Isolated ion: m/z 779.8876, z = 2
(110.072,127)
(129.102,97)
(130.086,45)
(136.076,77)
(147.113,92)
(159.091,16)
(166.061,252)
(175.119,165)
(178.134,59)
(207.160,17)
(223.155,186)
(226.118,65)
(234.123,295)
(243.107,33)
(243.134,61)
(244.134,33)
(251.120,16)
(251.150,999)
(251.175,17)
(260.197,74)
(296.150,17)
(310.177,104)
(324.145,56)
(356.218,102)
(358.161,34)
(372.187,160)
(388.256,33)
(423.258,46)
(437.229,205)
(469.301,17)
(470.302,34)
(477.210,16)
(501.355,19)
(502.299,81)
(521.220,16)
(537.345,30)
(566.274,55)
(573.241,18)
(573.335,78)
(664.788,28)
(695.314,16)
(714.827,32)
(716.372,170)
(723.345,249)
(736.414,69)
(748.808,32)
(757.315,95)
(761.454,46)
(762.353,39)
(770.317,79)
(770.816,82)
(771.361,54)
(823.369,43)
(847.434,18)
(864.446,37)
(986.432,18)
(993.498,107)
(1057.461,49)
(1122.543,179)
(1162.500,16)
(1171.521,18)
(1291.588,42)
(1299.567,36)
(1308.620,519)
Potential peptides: {"LHWEEQYANQIK": 0.99}
Modifications: none | Precursor mass error: +2.0 ppm | Explained intensity: 62% | Bonds covered: 11 of 11 | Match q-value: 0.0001 | Protein: E1 ubiquitin-activating enzyme (PSYICH_LOCUS677, A0A9P0CED6) | Order not shown by the fragments: none
Explained peaks:
(110.072,127) <imm(H)>
(129.102,97) <y1-H2O>
(130.086,45) <y1-NH3>
(136.076,77) <imm(Y)>
(147.113,92) <y1>
(159.091,16) <imm(W)>
(166.061,252) <?>
(175.119,165) <?>
(178.134,59) <?>
(207.160,17) <?>
(223.155,186) <a2>
(226.118,65) <?>
(234.123,295) <?>
(243.107,33) <internal NQ>
(243.134,61) <?>
(244.134,33) <?>
(251.120,16) <?>
(251.150,999) <b2>
(251.175,17) <?>
(260.197,74) <y2>
(296.150,17) <internal HW-CO>
(310.177,104) <?>
(324.145,56) <internal HW>
(356.218,102) <?>
(358.161,34) <?>
(372.187,160) <?>
(388.256,33) <y3>
(423.258,46) <?>
(437.229,205) <b3>
(469.301,17) <?>
(470.302,34) <?>
(477.210,16) <internal QYAN>
(501.355,19) <?>
(502.299,81) <y4>
(521.220,16) <?>
(537.345,30) <?>
(566.274,55) <b4>
(573.241,18) <?>
(573.335,78) <y5>
(664.788,28) <?>
(695.314,16) <b5>
(714.827,32) <y11-NH3²⁺>
(716.372,170) <?>
(723.345,249) <y11²⁺>
(736.414,69) <?>
(748.808,32) <?>
(757.315,95) <?>
(761.454,46) <?>
(762.353,39) <?>
(770.317,79) <?>
(770.816,82) <?>
(771.361,54) <?>
(823.369,43) <b6>
(847.434,18) <y7-NH3>
(864.446,37) <y7>
(986.432,18) <b7>
(993.498,107) <y8>
(1057.461,49) <b8>
(1122.543,179) <y9>
(1162.500,16) <?>
(1171.521,18) <b9>
(1291.588,42) <y10-NH3>
(1299.567,36) <b10>
(1308.620,519) <y10>

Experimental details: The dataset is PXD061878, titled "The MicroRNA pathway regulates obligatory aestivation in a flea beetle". The sample is from Psylliodes chrysocephalus. Experimental condition: material: whole body, adult females (pool of 4). The proteins had been digested by trypsin. MS instrument: Q Exactive | fragmentation: HCD.